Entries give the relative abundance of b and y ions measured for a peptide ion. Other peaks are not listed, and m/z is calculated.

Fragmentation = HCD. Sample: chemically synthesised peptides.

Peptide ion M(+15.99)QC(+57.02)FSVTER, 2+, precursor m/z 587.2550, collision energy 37
175.119 56 y1
276.101 30 b2
304.162 12 y2
405.209 51 y3
436.132 14 b3
504.278 40 y4
591.310 91 y5
738.378 93 y6
898.409 100 y7
1026.467 13 y8

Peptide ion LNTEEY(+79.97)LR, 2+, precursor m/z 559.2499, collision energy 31
175.119 14 y1
228.134 39 b2
288.203 8 y2
329.182 7 b3
445.686 5 y6^2
531.233 27 y3
660.275 60 y4
789.318 22 y5
890.366 100 y6
1004.408 31 y7

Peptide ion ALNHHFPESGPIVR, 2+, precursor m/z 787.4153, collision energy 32
175.119 13 y1
185.128 3 b2
274.187 2 y2
299.171 2 b3
436.230 17 b4
484.324 2 y4
541.346 5 y5
545.757 1 b10^2
569.804 6 y10^2
573.289 26 b5
594.283 2 b11^2
628.378 17 y6
638.333 10 y11^2
650.825 1 b12^2
695.355 5 y12^2
720.358 21 b6
751.897 1 y13^2
854.473 100 y8
946.453 2 b8
1001.541 63 y9
1138.600 39 y10
1275.659 2 y11

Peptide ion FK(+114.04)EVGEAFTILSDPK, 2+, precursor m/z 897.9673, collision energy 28
147.113 6 y1
244.166 84 y2
359.193 8 y3
390.214 41 b2
446.225 16 y4
519.256 50 b3
559.309 26 y5
618.325 35 b4
672.393 9 y6
675.346 8 b5
773.440 13 y7
804.389 15 b6
824.433 17 y14^2
875.426 15 b7
920.509 20 y8
991.546 26 y9
1022.494 8 b8
1120.589 12 y10
1123.542 8 b9
1177.610 100 y11
1236.626 15 b10
1276.678 61 y12
1349.710 6 b11
1405.721 85 y13
1551.769 20 b13

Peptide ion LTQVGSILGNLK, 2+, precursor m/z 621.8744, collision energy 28
147.113 3 y1
215.139 12 b2
260.197 3 y2
343.198 22 b3
374.240 3 y3
431.261 22 y4
442.266 10 b4
499.287 2 b5
514.809 11 y10^2
544.345 20 y5
565.332 7 y11^2
586.320 2 b6
657.429 10 y6
699.404 2 b7
744.461 14 y7
801.483 100 y8
900.551 51 y9
1028.610 20 y10
1129.658 4 y11

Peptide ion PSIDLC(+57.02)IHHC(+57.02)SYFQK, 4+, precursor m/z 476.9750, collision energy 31
147.113 34 y1
185.092 36 b2
275.171 18 y2
413.203 89 b4
422.240 34 y3
460.538 4 y10^3
485.216 21 y7^2
526.287 23 b5
537.263 14 b9^2
553.745 49 y8^2
574.269 4 y13^3
585.303 23 y4
603.280 6 y14^3
610.287 29 y9^2
617.279 13 b10^2
660.795 23 b11^2
672.335 17 y5
690.303 37 y10^2
742.326 12 b12^2
746.845 29 y11^2
804.358 100 y12^2
832.366 19 y6
936.461 14 b8
969.425 27 y7
1106.484 7 y8
1219.568 5 y9